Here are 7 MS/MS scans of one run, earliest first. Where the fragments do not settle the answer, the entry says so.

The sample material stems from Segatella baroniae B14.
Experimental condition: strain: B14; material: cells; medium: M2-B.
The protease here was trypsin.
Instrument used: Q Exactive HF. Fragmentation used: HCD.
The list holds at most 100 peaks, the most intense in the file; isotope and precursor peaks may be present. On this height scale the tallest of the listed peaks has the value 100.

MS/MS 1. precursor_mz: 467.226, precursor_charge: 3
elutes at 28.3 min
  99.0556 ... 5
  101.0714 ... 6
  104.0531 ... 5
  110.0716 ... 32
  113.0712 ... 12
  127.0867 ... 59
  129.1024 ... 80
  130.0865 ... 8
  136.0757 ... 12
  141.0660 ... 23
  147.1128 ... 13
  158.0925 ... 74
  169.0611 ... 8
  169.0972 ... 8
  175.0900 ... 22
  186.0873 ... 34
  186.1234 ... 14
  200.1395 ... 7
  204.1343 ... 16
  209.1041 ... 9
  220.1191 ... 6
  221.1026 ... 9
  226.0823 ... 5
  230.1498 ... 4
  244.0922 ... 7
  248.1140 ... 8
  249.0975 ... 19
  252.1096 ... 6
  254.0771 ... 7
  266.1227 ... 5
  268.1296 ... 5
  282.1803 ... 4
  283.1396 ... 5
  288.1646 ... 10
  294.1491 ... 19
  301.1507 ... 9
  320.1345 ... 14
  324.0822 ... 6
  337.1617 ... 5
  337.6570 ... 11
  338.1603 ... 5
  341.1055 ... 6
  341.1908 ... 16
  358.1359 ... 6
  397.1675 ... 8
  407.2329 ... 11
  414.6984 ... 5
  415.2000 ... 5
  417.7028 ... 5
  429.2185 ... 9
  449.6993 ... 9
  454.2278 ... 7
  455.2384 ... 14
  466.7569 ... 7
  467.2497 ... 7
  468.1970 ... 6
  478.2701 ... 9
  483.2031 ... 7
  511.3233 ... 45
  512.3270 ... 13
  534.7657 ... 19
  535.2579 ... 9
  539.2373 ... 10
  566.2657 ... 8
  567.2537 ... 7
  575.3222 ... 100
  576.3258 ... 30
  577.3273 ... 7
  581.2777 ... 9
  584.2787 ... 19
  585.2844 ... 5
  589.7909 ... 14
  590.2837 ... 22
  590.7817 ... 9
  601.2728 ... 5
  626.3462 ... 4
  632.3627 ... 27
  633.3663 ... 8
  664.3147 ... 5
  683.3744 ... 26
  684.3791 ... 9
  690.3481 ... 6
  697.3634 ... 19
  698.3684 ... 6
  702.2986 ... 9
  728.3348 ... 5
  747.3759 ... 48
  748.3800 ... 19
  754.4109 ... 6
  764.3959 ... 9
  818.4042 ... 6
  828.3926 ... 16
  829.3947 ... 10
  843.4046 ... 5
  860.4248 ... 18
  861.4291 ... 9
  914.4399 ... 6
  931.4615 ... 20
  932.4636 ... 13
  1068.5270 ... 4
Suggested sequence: AMQHAYLENHGK with an M+1 precursor [0.99]
Explained intensity: 34%
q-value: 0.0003
Protein's organism: Segatella baroniae
Peak labels: 101.0714 (imm Q), 104.0531 (imm M), 110.0716 (imm H), 129.1024 (y1-H2O), 130.0865 (y1-NH3), 136.0757 (imm Y), 147.1128 (y1), 175.0900 (a2), 186.1234 (y2-H2O), 204.1343 (y2), 337.1617 (int QHA), 341.1908 (y3), 397.1675 (int MQH), 455.2384 (y4), 534.7657 (y9^2+), 539.2373 (b5), 566.2657 (y5-H2O), 567.2537 (y5-NH3), 584.2787 (y5), 585.2844 (y5 isotope), 589.7909 (y10-H2O^2+), 590.2837 (y10-NH3^2+), 590.7817 (y10-NH3^2+ isotope), 664.3147 (y11^2+), 697.3634 (y6), 698.3684 (y6 isotope), 702.2986 (b6), 843.4046 (y7-NH3), 860.4248 (y7), 861.4291 (y7 isotope), 914.4399 (y8-NH3), 931.4615 (y8), 932.4636 (y8 isotope), 1068.5270 (y9)

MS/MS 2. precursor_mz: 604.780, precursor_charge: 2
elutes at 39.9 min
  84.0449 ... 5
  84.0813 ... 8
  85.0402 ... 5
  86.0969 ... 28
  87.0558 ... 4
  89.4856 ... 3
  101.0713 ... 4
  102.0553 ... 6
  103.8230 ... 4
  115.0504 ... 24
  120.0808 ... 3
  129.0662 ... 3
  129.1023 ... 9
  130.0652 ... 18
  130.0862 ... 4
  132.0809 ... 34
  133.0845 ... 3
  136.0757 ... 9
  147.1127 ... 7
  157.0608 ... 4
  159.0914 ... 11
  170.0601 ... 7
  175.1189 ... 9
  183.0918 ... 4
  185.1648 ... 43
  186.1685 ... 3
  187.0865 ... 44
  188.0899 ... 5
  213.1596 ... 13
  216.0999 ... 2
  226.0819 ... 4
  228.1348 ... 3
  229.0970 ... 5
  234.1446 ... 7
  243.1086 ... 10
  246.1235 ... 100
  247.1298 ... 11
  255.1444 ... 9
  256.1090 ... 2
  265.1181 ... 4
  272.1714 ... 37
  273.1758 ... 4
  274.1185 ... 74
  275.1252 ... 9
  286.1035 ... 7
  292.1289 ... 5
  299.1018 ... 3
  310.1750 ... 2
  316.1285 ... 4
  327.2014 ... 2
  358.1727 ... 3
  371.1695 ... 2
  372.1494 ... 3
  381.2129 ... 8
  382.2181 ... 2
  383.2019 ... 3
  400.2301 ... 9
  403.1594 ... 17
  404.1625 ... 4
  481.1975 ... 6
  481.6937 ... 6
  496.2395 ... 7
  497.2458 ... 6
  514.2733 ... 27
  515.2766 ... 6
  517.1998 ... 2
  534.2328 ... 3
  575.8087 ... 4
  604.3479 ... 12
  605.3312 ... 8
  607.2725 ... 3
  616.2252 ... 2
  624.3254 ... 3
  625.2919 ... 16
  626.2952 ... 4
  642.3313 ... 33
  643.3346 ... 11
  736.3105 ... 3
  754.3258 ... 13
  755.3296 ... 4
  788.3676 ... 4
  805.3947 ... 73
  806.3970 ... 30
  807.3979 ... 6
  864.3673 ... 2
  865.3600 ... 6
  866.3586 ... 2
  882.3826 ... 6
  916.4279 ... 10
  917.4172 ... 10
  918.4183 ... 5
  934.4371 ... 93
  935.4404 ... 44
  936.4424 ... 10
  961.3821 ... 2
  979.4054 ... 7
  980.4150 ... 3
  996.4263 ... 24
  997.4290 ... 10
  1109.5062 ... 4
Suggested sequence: SWEYQNQPR with an M+1 precursor [0.99]
Explained intensity: 58%
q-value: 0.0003
Protein's organism: Segatella baroniae
Peak labels: 84.0449 (imm E-H2O), 87.0558 (imm N), 101.0713 (imm Q), 102.0553 (imm E), 136.0757 (imm Y), 159.0914 (imm W), 175.1189 (y1), 243.1086 (int QN), 246.1235 (a2), 247.1298 (a2 isotope), 255.1444 (y2-NH3), 256.1090 (b2-H2O), 272.1714 (y2), 273.1758 (y2 isotope), 274.1185 (b2), 292.1289 (int YQ), 316.1285 (int WE), 371.1695 (int QNQ), 382.2181 (y3-H2O), 383.2019 (y3-NH3), 400.2301 (y3), 403.1594 (b3), 404.1625 (b3 isotope), 514.2733 (y4), 515.2766 (y4 isotope), 534.2328 (int YQNQ), 642.3313 (y5), 643.3346 (y5 isotope), 788.3676 (y6-NH3), 805.3947 (y6), 806.3970 (y6 isotope), 807.3979 (y6 2nd isotope), 916.4279 (y7-H2O), 917.4172 (y7-NH3), 918.4183 (y7-NH3 isotope), 934.4371 (y7), 935.4404 (y7 isotope), 936.4424 (y7 2nd isotope)

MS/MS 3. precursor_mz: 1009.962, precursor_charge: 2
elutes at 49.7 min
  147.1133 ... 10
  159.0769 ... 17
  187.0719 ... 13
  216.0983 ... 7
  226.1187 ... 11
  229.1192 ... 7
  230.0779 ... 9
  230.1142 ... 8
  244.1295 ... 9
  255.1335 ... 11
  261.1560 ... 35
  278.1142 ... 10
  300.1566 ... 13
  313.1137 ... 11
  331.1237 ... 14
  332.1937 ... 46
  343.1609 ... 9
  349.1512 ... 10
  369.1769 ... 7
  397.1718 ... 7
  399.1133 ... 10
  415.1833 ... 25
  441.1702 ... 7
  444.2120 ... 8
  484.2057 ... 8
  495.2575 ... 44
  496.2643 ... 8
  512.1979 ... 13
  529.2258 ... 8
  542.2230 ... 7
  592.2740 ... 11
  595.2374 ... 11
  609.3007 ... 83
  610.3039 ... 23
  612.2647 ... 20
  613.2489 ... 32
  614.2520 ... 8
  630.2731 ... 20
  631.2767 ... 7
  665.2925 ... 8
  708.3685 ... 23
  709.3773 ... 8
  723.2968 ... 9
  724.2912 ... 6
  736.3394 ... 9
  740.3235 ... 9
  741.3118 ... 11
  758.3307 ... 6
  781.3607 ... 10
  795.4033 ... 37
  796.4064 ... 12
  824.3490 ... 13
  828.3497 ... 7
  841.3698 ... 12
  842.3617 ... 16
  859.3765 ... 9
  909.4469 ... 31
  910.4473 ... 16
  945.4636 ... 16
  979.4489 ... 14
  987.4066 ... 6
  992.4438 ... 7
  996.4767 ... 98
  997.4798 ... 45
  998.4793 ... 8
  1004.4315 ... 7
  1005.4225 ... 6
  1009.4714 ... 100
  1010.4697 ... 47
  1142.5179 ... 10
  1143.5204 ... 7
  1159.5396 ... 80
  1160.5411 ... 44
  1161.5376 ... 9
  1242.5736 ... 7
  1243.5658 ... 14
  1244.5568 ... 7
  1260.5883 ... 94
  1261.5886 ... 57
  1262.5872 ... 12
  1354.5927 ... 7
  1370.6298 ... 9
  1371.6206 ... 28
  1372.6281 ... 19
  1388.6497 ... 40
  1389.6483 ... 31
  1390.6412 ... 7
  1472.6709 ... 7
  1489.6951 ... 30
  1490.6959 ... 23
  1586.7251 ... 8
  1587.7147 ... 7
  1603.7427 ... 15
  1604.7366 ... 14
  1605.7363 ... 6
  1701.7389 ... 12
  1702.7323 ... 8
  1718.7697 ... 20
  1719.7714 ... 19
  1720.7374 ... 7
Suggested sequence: N(deam)AIDNTQTYSNSVNYANK with an M+1 precursor [0.90]
Explained intensity: 82%
Protein's organism: Segatella baroniae
Peak labels: 147.1133 (y1), 159.0769 (a2), 187.0719 (b2), 216.0983 (int NT), 229.1192 (int ID), 230.0779 (int DN), 230.1142 (int TQ), 244.1295 (y2-NH3), 261.1560 (y2), 278.1142 (int NY), 300.1566 (b3), 313.1137 (int DNT-H2O), 331.1237 (int DNT), 332.1937 (y3), 343.1609 (int IDN), 349.1512 (int NYA), 397.1718 (b4-H2O), 415.1833 (b4), 444.2120 (int IDNT), 495.2575 (y4), 496.2643 (y4 isotope), 512.1979 (b5-NH3), 529.2258 (b5), 592.2740 (y5-NH3), 609.3007 (y5), 610.3039 (y5 isotope), 612.2647 (b6-H2O), 613.2489 (b6-NH3), 614.2520 (b6-NH3 isotope), 630.2731 (b6), 631.2767 (b6 isotope), 708.3685 (y6), 709.3773 (y6 isotope), 736.3394 (y13-H2O^2+), 740.3235 (b7-H2O), 741.3118 (b7-NH3), 758.3307 (b7), 795.4033 (y7), 796.4064 (y7 isotope), 841.3698 (b8-H2O), 842.3617 (b8-NH3), 859.3765 (b8), 909.4469 (y8), 910.4473 (y8 isotope), 979.4489 (y9-NH3), 996.4767 (y9), 997.4798 (y9 isotope), 998.4793 (y9 2nd isotope), 1004.4315 (b9-H2O), 1005.4225 (b9-NH3), 1142.5179 (y10-NH3), 1143.5204 (y10-NH3 isotope), 1159.5396 (y10), 1160.5411 (y10 isotope), 1161.5376 (y10 2nd isotope), 1242.5736 (y11-H2O), 1243.5658 (y11-NH3), 1260.5883 (y11), 1261.5886 (y11 isotope), 1262.5872 (y11 2nd isotope), 1370.6298 (y12-H2O), 1371.6206 (y12-NH3), 1372.6281 (y12-NH3 isotope), 1388.6497 (y12), 1389.6483 (y12 isotope), 1390.6412 (y12 2nd isotope), 1472.6709 (y13-NH3), 1489.6951 (y13), 1490.6959 (y13 isotope), 1586.7251 (y14-NH3), 1603.7427 (y14), 1604.7366 (y14 isotope), 1605.7363 (y14 2nd isotope), 1701.7389 (y15-NH3), 1702.7323 (y15-NH3 isotope), 1718.7697 (y15), 1719.7714 (y15 isotope)

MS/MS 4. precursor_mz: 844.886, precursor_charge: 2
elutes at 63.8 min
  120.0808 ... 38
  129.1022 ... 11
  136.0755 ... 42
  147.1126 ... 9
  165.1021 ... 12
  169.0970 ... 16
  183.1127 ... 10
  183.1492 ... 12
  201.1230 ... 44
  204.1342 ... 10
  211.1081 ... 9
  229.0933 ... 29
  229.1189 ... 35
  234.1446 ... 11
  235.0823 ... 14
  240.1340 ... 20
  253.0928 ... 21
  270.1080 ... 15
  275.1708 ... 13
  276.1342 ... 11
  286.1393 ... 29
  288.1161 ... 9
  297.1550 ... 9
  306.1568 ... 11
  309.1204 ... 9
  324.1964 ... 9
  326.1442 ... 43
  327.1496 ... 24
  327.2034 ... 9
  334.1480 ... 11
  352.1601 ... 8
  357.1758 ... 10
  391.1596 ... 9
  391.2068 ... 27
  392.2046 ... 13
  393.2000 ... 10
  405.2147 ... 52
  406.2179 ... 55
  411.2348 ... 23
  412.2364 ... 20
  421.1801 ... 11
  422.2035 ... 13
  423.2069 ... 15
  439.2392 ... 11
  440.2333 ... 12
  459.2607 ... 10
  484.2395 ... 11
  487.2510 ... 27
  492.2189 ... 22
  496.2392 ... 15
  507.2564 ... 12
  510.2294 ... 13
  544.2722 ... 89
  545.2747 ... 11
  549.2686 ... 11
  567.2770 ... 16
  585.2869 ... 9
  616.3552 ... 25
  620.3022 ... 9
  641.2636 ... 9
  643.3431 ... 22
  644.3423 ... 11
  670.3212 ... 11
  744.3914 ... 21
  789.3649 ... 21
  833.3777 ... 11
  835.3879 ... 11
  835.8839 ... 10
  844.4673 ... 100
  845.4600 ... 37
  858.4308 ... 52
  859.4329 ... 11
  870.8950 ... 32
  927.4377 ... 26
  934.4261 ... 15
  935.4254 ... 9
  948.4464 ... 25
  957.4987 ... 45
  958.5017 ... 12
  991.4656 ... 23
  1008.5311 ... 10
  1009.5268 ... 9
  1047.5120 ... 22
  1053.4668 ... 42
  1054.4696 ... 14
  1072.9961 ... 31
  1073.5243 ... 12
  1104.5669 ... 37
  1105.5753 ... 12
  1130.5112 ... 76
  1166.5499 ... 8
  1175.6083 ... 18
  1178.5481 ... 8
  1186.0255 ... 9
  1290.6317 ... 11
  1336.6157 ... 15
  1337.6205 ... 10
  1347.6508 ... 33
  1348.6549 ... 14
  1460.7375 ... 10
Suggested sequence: SAYSNIGYYYW(ox)GTK [0.40]; or other [0.60]
Peak labels: 129.1022 (y1-H2O), 136.0755 (imm Y), 147.1126 (y1), 391.1596 (b4-H2O), 507.2564 (y4), 670.3212 (y5), 833.3777 (y6), 1053.4668 (y8), 1054.4696 (y8 isotope), 1166.5499 (y9)

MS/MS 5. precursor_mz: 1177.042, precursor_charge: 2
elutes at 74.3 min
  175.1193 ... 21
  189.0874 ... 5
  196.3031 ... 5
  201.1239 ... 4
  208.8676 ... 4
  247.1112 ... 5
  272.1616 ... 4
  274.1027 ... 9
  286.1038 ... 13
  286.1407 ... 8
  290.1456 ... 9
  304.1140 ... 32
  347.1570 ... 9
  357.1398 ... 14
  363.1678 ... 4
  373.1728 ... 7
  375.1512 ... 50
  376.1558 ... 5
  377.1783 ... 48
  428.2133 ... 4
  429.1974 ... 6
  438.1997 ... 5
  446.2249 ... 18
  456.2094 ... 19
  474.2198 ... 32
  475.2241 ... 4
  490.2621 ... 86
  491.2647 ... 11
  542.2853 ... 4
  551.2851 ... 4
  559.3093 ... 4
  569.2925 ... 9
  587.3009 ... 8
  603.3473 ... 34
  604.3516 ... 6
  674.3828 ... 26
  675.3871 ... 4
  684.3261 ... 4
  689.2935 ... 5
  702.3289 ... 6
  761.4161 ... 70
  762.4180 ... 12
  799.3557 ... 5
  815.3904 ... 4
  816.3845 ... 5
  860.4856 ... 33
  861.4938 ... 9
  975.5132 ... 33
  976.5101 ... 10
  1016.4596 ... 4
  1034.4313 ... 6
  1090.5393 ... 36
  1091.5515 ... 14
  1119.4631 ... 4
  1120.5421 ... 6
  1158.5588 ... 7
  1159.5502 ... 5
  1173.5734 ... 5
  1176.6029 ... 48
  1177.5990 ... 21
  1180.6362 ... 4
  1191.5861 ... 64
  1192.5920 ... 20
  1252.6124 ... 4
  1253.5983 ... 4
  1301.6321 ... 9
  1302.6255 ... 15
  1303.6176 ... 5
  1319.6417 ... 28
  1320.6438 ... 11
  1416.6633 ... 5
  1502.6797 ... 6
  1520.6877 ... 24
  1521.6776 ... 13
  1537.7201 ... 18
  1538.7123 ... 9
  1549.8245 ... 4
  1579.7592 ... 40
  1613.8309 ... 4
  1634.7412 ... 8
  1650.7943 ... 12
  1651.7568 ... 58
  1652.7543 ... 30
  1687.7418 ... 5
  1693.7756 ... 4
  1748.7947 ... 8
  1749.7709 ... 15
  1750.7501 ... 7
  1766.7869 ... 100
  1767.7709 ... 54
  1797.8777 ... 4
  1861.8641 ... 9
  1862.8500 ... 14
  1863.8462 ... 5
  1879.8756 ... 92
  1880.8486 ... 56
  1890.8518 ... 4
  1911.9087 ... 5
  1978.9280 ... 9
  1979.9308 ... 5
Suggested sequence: TSDAVLDNW(diox)QTDDVSAILSDR [0.90]
Explained intensity: 77%
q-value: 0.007
Protein's organism: Segatella baroniae
Peak labels: 175.1193 (y1), 189.0874 (b2), 201.1239 (int LS), 272.1616 (int SAI), 274.1027 (int SDA), 286.1038 (b3-H2O), 286.1407 (int DAV), 290.1456 (y2), 304.1140 (b3), 347.1570 (a4), 357.1398 (b4-H2O), 373.1728 (int SDAV), 375.1512 (b4), 376.1558 (b4 isotope), 377.1783 (y3), 446.2249 (a5), 456.2094 (b5-H2O), 474.2198 (b5), 475.2241 (b5 isotope), 490.2621 (y4), 491.2647 (y4 isotope), 559.3093 (a6), 569.2925 (b6-H2O), 587.3009 (b6), 603.3473 (y5), 604.3516 (y5 isotope), 674.3828 (y6), 675.3871 (y6 isotope), 684.3261 (b7-H2O), 702.3289 (b7), 761.4161 (y7), 762.4180 (y7 isotope), 799.3557 (b8-NH3), 860.4856 (y8), 861.4938 (y8 isotope), 975.5132 (y9), 976.5101 (y9 isotope), 1090.5393 (y10), 1091.5515 (y10 isotope), 1173.5734 (y11-H2O), 1191.5861 (y11), 1192.5920 (y11 isotope), 1301.6321 (y12-H2O), 1302.6255 (y12-NH3), 1303.6176 (y12-NH3 isotope), 1319.6417 (y12), 1320.6438 (y12 isotope), 1520.6877 (y13-NH3), 1537.7201 (y13), 1538.7123 (y13 isotope), 1634.7412 (y14-NH3), 1651.7568 (y14), 1652.7543 (y14 isotope), 1749.7709 (y15-NH3), 1750.7501 (b16), 1766.7869 (y15), 1861.8641 (y16-H2O), 1862.8500 (y16-NH3), 1863.8462 (y16-NH3 isotope), 1879.8756 (y16), 1978.9280 (y17), 1979.9308 (y17 isotope)

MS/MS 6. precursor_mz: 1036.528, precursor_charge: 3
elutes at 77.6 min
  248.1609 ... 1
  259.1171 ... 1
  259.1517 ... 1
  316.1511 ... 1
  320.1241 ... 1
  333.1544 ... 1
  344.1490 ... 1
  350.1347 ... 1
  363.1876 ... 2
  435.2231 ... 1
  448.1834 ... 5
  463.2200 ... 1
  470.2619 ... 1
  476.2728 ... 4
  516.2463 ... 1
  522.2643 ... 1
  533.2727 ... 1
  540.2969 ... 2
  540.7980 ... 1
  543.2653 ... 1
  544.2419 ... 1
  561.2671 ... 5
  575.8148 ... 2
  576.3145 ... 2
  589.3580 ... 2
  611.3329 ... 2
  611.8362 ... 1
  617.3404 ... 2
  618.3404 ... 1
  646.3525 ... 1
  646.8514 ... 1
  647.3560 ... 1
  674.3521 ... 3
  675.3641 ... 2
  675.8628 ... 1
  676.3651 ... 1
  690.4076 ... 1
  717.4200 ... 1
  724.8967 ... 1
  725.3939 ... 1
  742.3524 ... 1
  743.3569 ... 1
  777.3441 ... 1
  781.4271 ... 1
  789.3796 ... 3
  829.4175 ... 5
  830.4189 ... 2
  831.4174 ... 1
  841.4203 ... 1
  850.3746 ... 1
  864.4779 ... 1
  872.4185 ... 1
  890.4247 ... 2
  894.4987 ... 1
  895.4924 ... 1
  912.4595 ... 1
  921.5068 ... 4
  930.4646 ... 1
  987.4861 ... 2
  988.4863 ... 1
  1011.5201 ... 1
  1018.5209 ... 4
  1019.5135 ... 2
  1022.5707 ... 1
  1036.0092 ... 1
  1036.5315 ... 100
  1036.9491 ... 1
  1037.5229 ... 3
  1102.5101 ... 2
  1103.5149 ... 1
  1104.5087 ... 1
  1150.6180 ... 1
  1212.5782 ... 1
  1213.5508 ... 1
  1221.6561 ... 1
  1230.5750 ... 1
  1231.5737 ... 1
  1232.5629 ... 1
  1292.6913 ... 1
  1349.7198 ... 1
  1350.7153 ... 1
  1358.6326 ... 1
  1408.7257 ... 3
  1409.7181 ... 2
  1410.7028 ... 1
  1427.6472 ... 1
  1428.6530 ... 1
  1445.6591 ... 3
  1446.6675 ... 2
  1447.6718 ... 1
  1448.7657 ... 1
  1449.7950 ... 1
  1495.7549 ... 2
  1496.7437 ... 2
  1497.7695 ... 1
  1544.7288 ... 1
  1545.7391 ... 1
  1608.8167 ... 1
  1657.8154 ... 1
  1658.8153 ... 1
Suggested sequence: VPTNIGQALQGAAAGVLVSQQDGTPDGNSAIR with an M+2 precursor [0.90]
Explained intensity: 17%
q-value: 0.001
Protein's organism: Segatella baroniae
Peak labels: 617.3404 (y6), 618.3404 (y6 isotope), 781.4271 (b8), 829.4175 (y8), 830.4189 (y8 isotope), 831.4174 (y8 2nd isotope), 894.4987 (b9), 912.4595 (y9-H2O), 930.4646 (y9), 987.4861 (y10), 988.4863 (y10 isotope), 1022.5707 (b10), 1102.5101 (y11), 1103.5149 (y11 isotope), 1104.5087 (y11 2nd isotope), 1150.6180 (b12), 1213.5508 (y12-NH3), 1221.6561 (b13), 1230.5750 (y12), 1231.5737 (y12 isotope), 1292.6913 (b14), 1349.7198 (b15), 1350.7153 (b15 isotope), 1358.6326 (y13), 1427.6472 (y14-H2O), 1428.6530 (y14-NH3), 1445.6591 (y14), 1446.6675 (y14 isotope), 1447.6718 (y14 2nd isotope), 1448.7657 (b16), 1544.7288 (y15), 1545.7391 (y15 isotope), 1657.8154 (y16), 1658.8153 (y16 isotope)

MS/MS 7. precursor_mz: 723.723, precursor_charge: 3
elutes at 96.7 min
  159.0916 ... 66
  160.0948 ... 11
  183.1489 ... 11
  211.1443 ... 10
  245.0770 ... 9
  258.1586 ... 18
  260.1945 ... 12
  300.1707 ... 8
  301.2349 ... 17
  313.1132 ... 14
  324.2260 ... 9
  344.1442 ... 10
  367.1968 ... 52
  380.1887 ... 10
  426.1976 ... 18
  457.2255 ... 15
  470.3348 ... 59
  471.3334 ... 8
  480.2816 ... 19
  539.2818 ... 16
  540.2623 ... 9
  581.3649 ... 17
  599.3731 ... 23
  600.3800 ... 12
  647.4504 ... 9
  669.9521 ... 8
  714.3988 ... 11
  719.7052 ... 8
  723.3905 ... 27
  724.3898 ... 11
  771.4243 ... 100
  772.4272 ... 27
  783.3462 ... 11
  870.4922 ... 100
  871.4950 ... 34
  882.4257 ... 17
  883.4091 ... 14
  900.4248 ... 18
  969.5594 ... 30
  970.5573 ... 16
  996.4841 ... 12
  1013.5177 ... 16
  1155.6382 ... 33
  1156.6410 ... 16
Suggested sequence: ENSIIDEVIWVVGDEPILK with an M+1 precursor [0.99]
Explained intensity: 84%
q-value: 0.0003
Protein's organism: Segatella baroniae
Peak labels: 159.0916 (imm W), 160.0948 (imm W isotope), 183.1489 (int PI-CO), 211.1443 (int PI), 245.0770 (int DE), 260.1945 (y2), 300.1707 (int IW), 313.1132 (b3-H2O), 324.2260 (int PIL), 344.1442 (int DEV), 426.1976 (b4-H2O), 457.2255 (int IDEV), 470.3348 (y4), 471.3334 (y4 isotope), 539.2818 (b5-H2O), 540.2623 (b5-NH3), 581.3649 (y5-H2O), 599.3731 (y5), 600.3800 (y5 isotope), 714.3988 (y6), 723.3905 (prec^3+), 771.4243 (y7), 772.4272 (y7 isotope), 783.3462 (b7-H2O), 870.4922 (y8), 871.4950 (y8 isotope), 882.4257 (b8-H2O), 883.4091 (b8-NH3), 900.4248 (b8), 969.5594 (y9), 970.5573 (y9 isotope), 996.4841 (b9-NH3), 1013.5177 (b9), 1155.6382 (y10), 1156.6410 (y10 isotope)